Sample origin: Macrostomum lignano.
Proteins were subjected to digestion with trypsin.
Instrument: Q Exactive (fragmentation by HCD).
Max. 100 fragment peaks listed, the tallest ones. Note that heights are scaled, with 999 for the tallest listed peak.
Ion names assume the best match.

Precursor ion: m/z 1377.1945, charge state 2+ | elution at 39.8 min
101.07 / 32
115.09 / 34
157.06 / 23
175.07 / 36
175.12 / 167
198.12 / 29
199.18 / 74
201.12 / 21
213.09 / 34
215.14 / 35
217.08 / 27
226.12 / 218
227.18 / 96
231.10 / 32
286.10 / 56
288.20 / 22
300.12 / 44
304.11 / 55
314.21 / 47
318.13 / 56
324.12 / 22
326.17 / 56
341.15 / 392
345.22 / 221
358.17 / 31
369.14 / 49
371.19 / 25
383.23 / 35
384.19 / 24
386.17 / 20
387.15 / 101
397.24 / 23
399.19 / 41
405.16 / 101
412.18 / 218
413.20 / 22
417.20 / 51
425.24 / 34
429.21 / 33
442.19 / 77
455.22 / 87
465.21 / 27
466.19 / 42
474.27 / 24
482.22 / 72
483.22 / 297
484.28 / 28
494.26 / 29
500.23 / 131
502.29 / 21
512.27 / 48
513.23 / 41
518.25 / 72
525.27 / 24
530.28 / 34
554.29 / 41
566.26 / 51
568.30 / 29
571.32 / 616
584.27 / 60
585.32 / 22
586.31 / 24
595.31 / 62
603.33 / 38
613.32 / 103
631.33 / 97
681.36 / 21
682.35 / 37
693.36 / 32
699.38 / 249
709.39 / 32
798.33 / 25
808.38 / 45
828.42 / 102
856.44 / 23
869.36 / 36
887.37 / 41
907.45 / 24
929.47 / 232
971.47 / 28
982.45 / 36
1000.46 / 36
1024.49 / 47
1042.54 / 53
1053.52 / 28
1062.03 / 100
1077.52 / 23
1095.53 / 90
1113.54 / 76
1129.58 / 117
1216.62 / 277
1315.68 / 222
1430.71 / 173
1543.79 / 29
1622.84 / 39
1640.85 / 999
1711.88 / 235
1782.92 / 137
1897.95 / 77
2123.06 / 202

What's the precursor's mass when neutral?
Mass (neutral) 2752.374 Da, computed as (m/z − 1.00728) × 2.

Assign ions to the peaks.
mz,ion
175.12,y1 +R
288.20,y2 +I
345.22,y3 +G
474.27,y4 +E
571.32,y5 +P
699.38,y6 +Q
828.42,y7 +E
929.47,y8 +T
1042.54,y9 +L
1129.58,y10 +S
1216.62,y11 +S
1315.68,y12 +V
1430.71,y13 +D
1543.79,y14 +I
1640.85,y15 +P
1711.88,y16 +A
1782.92,y17 +A
1897.95,y18 +D
2123.06,y20 +PQ
1062.03,y20^2
227.18,b2 +LL
314.21,b3 +S
530.28,b5 +SE
631.33,b6 +T
856.44,b8 +PQ
971.47,b9 +D
1113.54,b11 +AA
554.29,y5-NH3
681.36,y6-H2O
682.35,y6-NH3
1622.84,y15-H2O
1053.52,y20-NH3^2
383.23,b4-H2O
512.27,b5-H2O
613.32,b6-H2O
1024.49,b10-H2O
1095.53,b11-H2O
199.18,a2
502.29,a5
603.33,a6
157.06,int. SS-H2O
175.07,int. SS
198.12,int. PQ-CO
201.12,int. LS
213.09,int. ET-H2O
215.14,int. LT
217.08,int. SE
226.12,int. PQ
231.10,int. ET
286.10,int. SSE-H2O
300.12,int. SET-H2O
304.11,int. SSE
318.13,int. SET
326.17,int. PID
341.15,int. PQD
386.17,int. QDAA
405.16,int. SSET
412.18,int. PQDA
417.20,int. LSSE
425.24,int. PIDV
442.19,int. TPQD
483.22,int. PQDAA
101.07,Q immonium

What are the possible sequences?
LLSSETPQDAAPIDVSSLTEQPEGIR, 0.99